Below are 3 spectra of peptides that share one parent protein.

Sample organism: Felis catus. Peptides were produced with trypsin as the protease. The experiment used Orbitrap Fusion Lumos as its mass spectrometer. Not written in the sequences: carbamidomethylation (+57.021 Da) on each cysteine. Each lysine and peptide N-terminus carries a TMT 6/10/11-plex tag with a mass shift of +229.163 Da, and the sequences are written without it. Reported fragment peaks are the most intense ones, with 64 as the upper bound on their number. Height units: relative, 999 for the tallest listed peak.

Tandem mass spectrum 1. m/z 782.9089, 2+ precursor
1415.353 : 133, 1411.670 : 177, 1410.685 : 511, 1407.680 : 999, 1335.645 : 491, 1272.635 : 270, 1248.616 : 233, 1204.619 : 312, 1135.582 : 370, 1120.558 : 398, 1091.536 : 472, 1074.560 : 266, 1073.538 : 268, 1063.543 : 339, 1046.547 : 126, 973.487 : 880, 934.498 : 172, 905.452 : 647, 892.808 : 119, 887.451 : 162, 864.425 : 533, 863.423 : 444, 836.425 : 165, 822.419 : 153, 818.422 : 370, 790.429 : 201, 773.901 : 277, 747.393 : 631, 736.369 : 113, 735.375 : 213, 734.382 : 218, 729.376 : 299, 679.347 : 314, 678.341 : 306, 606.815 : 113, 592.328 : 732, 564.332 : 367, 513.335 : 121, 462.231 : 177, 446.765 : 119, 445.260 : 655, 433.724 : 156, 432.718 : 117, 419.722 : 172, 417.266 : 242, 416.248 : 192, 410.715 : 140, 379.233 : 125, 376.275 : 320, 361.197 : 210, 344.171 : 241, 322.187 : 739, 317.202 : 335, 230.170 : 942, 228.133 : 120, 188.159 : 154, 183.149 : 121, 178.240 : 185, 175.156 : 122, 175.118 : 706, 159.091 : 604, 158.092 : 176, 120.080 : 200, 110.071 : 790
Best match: SQFPESWLWR (prob. 0.99)
Peaks accounted for: 120.080 [immonium F] | 158.092 [y1-17] | 159.091 [immonium W] | 175.118 [y1] | 230.170 [whole tag] | 317.202 [b1] | 344.171 [y2-17] | 361.197 [y2] | 417.266 [a2] | 445.260 [b2] | 564.332 [a3] | 592.328 [b3] | 729.376 [y5-18] | 747.393 [y5] | 773.901 [precursor-18^2] | 790.429 [a5] | 818.422 [b5] | 887.451 [b6-18] | 905.452 [b6] | 973.487 [y7] | 1063.543 [a7] | 1091.536 [b7] | 1120.558 [y8] | 1204.619 [b8] | 1248.616 [y9]

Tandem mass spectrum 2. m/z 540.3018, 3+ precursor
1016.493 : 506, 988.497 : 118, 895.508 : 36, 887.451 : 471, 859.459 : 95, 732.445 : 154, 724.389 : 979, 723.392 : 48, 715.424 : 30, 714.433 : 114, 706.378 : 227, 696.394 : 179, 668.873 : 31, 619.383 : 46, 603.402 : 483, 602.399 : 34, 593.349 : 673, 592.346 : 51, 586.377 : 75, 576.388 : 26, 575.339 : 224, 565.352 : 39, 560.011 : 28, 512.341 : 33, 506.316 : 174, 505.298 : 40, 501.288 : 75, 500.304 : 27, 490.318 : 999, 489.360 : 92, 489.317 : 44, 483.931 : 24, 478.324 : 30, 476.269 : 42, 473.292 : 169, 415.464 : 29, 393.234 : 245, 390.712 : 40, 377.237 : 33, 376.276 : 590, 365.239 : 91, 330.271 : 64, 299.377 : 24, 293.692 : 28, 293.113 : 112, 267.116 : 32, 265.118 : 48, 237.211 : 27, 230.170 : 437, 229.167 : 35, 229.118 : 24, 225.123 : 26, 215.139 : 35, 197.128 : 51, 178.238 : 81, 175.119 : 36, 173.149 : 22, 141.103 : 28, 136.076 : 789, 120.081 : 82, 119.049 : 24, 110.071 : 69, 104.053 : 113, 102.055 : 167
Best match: YISMYELNK (prob. 0.99)
Peaks accounted for: 102.055 [immonium E] | 104.053 [immonium M] | 136.076 [immonium Y] | 230.170 [whole tag] | 265.118 [int(YE-28)] | 293.113 [int(YE)] | 293.692 [y3-17^2] | 365.239 [a1] | 376.276 [y1] | 393.234 [b1] | 473.292 [y2-17] | 478.324 [a2] | 490.318 [y2] | 506.316 [b2] | 565.352 [a3] | 575.339 [b3-18] | 586.377 [y3-17] | 593.349 [b3] | 603.402 [y3] | 696.394 [a4] | 706.378 [b4-18] | 714.433 [y4-18] | 715.424 [y4-17] | 724.389 [b4] | 732.445 [y4] | 859.459 [a5] | 887.451 [b5] | 895.508 [y5] | 988.497 [a6] | 1016.493 [b6]

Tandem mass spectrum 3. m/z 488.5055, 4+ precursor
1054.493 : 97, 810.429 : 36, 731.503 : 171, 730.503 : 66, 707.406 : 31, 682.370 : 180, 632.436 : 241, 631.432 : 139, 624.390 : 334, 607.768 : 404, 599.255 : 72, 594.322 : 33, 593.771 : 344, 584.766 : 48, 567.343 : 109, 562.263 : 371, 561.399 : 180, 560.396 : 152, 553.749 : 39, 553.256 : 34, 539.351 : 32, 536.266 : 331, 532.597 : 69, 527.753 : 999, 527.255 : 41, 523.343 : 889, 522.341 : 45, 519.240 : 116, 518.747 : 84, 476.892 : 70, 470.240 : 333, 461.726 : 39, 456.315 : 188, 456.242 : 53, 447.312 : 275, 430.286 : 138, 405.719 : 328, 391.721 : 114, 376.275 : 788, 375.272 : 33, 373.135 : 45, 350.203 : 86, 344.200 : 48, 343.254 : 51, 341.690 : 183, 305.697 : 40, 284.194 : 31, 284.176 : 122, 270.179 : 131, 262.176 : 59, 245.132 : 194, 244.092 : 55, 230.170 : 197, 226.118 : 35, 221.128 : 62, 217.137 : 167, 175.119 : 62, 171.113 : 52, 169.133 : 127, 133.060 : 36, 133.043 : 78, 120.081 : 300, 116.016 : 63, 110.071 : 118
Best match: ISHDQEDCLTFK (prob. 0.99)
Peaks accounted for: 110.071 [immonium H] | 120.081 [immonium F] | 133.043 [immonium C(cam)] | 230.170 [whole tag] | 244.092 [int(DQ)] | 262.176 [y2^2] | 284.176 [b3^2] | 341.690 [b4^2] | 343.254 [b1] | 373.135 [int(DQE)] | 376.275 [y1] | 405.719 [b5^2] | 430.286 [b2] | 461.726 [b6-17^2] | 470.240 [b6^2] | 518.747 [b7-18^2] | 519.240 [b7-17^2] | 523.343 [y2] | 527.753 [b7^2] | 539.351 [a3] | 567.343 [b3] | 599.255 [b8-17^2] | 607.768 [b8^2] | 624.390 [y3] | 682.370 [b4] | 810.429 [b5] | 1054.493 [b7]

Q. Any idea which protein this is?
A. Complement C3 (C3, A0ABI8ASK7).